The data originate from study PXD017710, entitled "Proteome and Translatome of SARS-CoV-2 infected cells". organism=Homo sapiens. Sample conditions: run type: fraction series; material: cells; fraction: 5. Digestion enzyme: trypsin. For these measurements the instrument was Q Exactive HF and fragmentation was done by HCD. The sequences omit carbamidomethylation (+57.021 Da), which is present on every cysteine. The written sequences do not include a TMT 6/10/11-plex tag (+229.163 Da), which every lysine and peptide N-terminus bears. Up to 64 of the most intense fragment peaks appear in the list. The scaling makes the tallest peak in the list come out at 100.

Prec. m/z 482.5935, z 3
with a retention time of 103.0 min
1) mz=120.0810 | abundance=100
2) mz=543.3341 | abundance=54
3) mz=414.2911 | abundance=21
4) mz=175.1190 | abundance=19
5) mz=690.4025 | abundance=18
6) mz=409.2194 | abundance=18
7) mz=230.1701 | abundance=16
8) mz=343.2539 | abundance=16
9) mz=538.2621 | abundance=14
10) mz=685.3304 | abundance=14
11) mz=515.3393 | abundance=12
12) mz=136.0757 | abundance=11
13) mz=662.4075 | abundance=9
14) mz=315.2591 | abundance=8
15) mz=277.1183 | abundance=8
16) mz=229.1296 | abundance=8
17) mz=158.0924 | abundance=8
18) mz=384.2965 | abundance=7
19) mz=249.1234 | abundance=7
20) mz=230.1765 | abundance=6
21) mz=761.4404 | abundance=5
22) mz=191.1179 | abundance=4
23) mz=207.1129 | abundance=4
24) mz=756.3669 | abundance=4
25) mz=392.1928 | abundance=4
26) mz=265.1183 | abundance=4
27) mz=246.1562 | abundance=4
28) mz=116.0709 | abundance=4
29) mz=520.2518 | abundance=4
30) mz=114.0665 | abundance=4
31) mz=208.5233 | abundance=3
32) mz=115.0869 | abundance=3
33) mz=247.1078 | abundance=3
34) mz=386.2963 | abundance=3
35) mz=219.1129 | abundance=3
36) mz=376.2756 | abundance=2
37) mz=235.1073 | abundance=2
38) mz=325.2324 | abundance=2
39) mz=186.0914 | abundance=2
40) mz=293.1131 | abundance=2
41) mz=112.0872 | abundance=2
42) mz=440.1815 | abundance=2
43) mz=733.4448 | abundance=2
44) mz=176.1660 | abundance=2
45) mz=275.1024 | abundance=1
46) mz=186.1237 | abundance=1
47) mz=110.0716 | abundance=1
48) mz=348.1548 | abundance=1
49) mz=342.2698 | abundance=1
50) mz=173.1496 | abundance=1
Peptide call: IAEFAFEYAR (confidence 0.99)
Mods: only the fixed ones
Calculated mass: 1444.7554 Da
Error: +2.3 ppm
Explained intensity: 91%
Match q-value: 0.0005
Protein match: Isocitrate dehydrogenase [NAD] subunit alpha, mitochondrial (IDH3A, P50213)
Protein positions: 179-188
Protein's organism: Homo sapiens
Fragment ions: 120.0810 F immonium | 543.3341 b3 | 414.2911 b2 | 175.1190 y1 | 690.4025 b4 | 409.2194 y3 | 230.1701 cleaved tag | 343.2539 b1 | 538.2621 y4 | 685.3304 y5 | 515.3393 a3 | 136.0757 Y immonium | 662.4075 a4 | 315.2591 a1 | 277.1183 int. EF | 229.1296 y2-NH3 | 158.0924 y1-NH3 | 249.1234 int. EF-CO | 761.4404 b5 | 191.1179 int. FA-CO | 207.1129 int. YA-CO | 756.3669 y6 | 392.1928 y3-NH3 | 265.1183 int. EY-CO | 246.1562 y2 | 520.2518 y4-H2O | 386.2963 a2 | 219.1129 int. FA | 235.1073 int. YA | 293.1131 int. EY | 112.0872 R-NH3 immonium | 440.1815 int. FEY | 733.4448 a5 | 275.1024 int. EY-H2O | 348.1548 int. AEF